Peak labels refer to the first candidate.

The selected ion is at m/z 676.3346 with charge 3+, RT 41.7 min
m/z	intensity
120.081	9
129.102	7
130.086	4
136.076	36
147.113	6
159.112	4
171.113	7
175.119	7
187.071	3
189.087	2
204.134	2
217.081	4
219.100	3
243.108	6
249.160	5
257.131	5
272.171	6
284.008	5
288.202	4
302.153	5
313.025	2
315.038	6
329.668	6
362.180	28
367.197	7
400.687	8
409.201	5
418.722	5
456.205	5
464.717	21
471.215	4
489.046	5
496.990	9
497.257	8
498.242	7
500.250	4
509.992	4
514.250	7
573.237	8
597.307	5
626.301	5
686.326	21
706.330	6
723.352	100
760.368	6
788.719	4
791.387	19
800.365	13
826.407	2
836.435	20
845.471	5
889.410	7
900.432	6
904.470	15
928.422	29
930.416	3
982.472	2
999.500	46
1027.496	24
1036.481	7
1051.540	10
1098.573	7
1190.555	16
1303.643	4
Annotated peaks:
ion	m/z
y1 +R	175.119
y4 +NHA	497.257
y5 +E	626.301
y6 +P	723.352
y6²⁺	362.180
y7 +L	836.435
y7²⁺	418.722
y8 +Y	999.500
y8²⁺	500.250
y9 +V	1098.573
b4	573.237
b5 +I	686.326
b6 +N	800.365
b6²⁺	400.687
b7 +Q	928.422
b7²⁺	464.717
b8 +V	1027.496
b8²⁺	514.250
b9 +Y	1190.555
b10 +L	1303.643
y6-NH3	706.330
y8-NH3	982.472
b7-NH3²⁺	456.205
a7	900.432
internal NQ	243.108
immonium Y	136.076
Candidate: DRDWINQVYLPENHAR isolated at M+1, 90%
PTMs: none
Molecular formula: C89H132N28O27
Cleavages seen: 10 of 15
Taxon: Homo sapiens
Observed mass: 2025.982 Da (M+1 peak)

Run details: Sample species: Homo sapiens. The proteins underwent trypsin digestion. MS/MS fragmentation: HCD.